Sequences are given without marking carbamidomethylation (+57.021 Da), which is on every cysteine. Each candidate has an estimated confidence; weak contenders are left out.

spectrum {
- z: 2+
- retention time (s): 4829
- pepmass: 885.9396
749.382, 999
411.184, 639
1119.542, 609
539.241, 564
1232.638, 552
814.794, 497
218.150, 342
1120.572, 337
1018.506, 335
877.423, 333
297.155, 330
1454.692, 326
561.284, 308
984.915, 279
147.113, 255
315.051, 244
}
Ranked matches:
  CIHQLTTDLQDEVAK [0.99]
Calculated monoisotopic mass: 1769.8618 Da | Mass error: +1.6 ppm | Explained intensity: 71% | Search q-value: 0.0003 | Organism: Saccharomyces cerevisiae | Neutral mass: 1769.865 Da
Ion assignments: 147.113: y1, 218.150: y2, 411.184: b3, 539.241: b4, 561.284: y5, 749.382: y13^2, 877.423: precursor-NH3^2, 1018.506: y9, 1119.542: y10, 1232.638: y11

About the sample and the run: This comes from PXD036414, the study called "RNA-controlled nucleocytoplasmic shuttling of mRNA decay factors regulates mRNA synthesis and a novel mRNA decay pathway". The sample was prepared from Saccharomyces cerevisiae. Sample details: treatment: anti-FLAG pull-down (bait Xrn1-FLAG); extract: SDS-PAGE in-gel tryptic digest. Digestion was done with trypsin. Fragmentation: HCD; instrument: Q Exactive.